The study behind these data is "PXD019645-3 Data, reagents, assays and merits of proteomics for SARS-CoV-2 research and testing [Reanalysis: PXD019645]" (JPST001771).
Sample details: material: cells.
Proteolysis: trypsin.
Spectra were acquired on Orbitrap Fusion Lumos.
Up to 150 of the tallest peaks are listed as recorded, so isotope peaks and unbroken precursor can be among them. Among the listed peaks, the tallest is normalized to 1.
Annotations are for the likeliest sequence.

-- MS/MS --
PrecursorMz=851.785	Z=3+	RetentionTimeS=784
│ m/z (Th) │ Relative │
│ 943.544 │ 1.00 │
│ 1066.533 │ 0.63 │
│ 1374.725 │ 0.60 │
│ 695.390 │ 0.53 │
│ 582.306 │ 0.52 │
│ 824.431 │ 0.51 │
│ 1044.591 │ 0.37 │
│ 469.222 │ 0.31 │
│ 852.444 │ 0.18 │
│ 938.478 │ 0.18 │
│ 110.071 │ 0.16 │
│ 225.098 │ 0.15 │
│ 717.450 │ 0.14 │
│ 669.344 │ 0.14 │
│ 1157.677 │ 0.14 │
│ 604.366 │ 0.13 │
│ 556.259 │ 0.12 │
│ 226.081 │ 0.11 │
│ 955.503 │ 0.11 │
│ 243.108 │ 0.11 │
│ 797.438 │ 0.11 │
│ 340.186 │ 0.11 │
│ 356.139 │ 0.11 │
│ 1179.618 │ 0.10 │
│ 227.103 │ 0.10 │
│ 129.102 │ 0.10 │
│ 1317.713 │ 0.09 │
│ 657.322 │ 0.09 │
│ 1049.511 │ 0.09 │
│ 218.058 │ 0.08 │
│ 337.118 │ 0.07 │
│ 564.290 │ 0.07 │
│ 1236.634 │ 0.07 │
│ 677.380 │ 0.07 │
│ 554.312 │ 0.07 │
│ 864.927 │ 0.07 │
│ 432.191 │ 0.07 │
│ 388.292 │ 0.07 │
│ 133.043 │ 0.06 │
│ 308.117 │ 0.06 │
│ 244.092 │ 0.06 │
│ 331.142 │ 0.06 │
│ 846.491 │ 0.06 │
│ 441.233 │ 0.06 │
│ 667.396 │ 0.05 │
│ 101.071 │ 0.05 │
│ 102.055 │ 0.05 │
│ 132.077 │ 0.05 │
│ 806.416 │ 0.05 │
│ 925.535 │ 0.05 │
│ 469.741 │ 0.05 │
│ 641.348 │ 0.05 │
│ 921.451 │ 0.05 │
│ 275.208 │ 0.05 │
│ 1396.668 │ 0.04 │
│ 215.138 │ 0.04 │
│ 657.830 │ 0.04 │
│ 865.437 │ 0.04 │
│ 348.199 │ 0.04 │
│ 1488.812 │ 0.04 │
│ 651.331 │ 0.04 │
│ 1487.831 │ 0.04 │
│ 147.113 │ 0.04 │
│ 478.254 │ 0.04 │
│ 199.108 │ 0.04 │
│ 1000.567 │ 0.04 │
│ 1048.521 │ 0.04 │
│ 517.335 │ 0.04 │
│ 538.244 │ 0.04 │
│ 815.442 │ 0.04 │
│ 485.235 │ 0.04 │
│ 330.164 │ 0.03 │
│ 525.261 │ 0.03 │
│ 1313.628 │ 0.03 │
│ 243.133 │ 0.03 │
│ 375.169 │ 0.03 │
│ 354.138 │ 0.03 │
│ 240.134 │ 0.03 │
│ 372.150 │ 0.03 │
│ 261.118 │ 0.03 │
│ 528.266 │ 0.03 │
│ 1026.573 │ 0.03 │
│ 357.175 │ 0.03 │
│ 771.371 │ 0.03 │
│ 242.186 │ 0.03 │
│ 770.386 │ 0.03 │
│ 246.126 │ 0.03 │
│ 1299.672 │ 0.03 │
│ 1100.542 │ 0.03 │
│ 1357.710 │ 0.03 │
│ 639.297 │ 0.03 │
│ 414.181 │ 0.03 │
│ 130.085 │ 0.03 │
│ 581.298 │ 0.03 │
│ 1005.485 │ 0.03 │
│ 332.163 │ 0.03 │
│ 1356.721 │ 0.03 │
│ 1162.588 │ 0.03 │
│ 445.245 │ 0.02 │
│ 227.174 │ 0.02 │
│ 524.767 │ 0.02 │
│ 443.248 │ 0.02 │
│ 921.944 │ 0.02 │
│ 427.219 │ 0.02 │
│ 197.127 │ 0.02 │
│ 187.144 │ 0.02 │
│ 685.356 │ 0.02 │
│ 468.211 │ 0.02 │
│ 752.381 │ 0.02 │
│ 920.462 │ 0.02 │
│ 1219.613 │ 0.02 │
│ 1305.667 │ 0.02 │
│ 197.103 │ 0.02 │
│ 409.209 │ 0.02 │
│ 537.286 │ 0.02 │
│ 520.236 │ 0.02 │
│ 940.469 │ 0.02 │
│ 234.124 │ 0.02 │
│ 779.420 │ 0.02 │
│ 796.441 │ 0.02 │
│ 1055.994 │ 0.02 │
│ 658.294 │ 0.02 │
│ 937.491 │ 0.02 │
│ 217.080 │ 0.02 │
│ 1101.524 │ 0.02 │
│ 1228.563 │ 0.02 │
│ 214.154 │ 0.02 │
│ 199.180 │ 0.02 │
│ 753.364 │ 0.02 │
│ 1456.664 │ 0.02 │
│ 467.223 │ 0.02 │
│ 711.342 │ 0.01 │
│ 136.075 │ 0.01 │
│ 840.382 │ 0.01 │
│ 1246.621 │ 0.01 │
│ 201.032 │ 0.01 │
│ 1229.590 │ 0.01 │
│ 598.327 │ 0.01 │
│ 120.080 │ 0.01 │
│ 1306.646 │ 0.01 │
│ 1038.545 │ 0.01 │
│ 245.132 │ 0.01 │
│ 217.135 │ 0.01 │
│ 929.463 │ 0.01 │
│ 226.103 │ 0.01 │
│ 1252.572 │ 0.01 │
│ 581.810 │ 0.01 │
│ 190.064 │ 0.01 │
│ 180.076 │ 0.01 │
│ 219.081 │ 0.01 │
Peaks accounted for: y8 = 943.544; b9 = 1066.533; y12 = 1374.725; b6 = 695.390; b5 = 582.306; b7 = 824.431; y9 = 1044.591; b4 = 469.222; b8 = 938.478; H immonium = 110.071; b2 = 225.098; y6 = 717.450; internal PELSEL = 669.344; y10 = 1157.677; y5 = 604.366; internal PELSE = 556.259; internal EN-H2O = 226.081; internal NQ = 243.108; internal PEL = 340.186; b3 = 356.139; b10 = 1179.618; internal PE = 227.103; y1-H2O = 129.102; y11 = 1317.713; b9-NH3 = 1049.511; internal GC[+57.0215] = 218.058; b5-H2O = 564.290; b11 = 1236.634; b6-H2O = 677.380; a5 = 554.312; internal GC[+57.0215]LT = 432.191; y3 = 388.292; C(cam) immonium = 133.043; internal EN = 244.092; internal IGC[+57.0215] = 331.142; y7 = 846.491; internal LTPE = 441.233; a6 = 667.396; Q immonium = 101.071; E immonium = 102.055; b7-H2O = 806.416; y8-H2O = 925.535; b8²⁺ = 469.741; b8-NH3 = 921.451; y2 = 275.208; b12 = 1396.668; internal LT = 215.138; b6²⁺ = 348.199; y1 = 147.113; internal TP = 199.108; b9-H2O = 1048.521; y4 = 517.335; internal LENQ = 485.235; internal ELS = 330.164; b9-NH3²⁺ = 525.261; internal LE = 243.133; internal C[+57.0215]LT = 375.169; internal ENQ-H2O = 354.138; internal ENQ = 372.150; y9-H2O = 1026.573; internal LEN = 357.175; internal LK = 242.186; y12-NH3 = 1357.710; y1-NH3 = 130.085; internal SMI = 332.163; y12-H2O = 1356.721; b10-NH3 = 1162.588; internal SMIL = 445.245; internal IL = 227.174; b9-H2O²⁺ = 524.767; internal LSEL = 443.248; internal PELS = 427.219; internal LT-H2O = 197.127; internal LT-CO = 187.144; b8-H2O = 920.462; b11-NH3 = 1219.613; a2 = 197.103; a7 = 796.441; internal SE = 217.080; internal IL-CO = 199.180; a9 = 1038.545; internal MI = 245.132; internal MI-CO = 217.135; b2 iso1 = 226.103; internal GC[+57.0215]-CO = 190.064; internal SM = 219.081
Leading candidate: HSMILLENQIGC[+57.0215]LTPELSELKK [secure, 99%]
Molecular formula: C111H189N29O35S2; Calculated mass: 2552.3342 Da; Share of listed intensity explained: 81%; Bond coverage: 20 of 21; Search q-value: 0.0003; Neutral mass: 2552.333 Da; Residues the ladder does not order: H1-S2